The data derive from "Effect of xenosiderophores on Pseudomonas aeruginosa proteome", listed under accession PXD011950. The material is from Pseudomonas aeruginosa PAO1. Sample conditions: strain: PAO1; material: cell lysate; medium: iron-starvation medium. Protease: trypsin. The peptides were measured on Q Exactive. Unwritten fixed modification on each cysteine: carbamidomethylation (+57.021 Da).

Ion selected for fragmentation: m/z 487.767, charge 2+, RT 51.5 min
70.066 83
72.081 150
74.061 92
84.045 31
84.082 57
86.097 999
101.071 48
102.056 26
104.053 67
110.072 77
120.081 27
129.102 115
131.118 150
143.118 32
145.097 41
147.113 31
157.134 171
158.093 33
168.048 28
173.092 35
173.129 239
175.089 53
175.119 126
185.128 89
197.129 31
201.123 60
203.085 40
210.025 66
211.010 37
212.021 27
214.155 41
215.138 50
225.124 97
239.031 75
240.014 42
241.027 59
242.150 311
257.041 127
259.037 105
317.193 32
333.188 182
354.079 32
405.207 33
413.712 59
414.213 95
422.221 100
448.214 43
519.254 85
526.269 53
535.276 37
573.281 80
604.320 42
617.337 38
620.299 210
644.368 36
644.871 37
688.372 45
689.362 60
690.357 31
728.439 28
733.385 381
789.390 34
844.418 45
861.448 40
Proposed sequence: IQLTADGTR - firm, 99%
PTMs: none | Formula: C40H71N13O15 | Explained intensity: 52% | Backbone bonds with an ion: 7 of 8 | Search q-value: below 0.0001 | Source protein: Succinylglutamate desuccinylase (astE, O50177) | Organism: Pseudomonas aeruginosa | Order taken from the database: G7-T8
Matched peaks: imm(L/I) at 86.097; y7 at 733.385; b2 at 242.150; y6 at 620.299; y3 at 333.188; y1 at 175.119; y8-H2O^2+ at 422.221; b2-NH3 at 225.124; imm(T) at 74.061; y5 at 519.254; internal LT at 215.138; imm(Q) at 101.071; y8-NH3 at 844.418; y4 at 448.214; a2 at 214.155; internal TA-CO at 145.097; y8 at 861.448; internal TA at 173.092; y1-NH3 at 158.093; internal LT-H2O at 197.129; imm(Q-NH3) at 84.045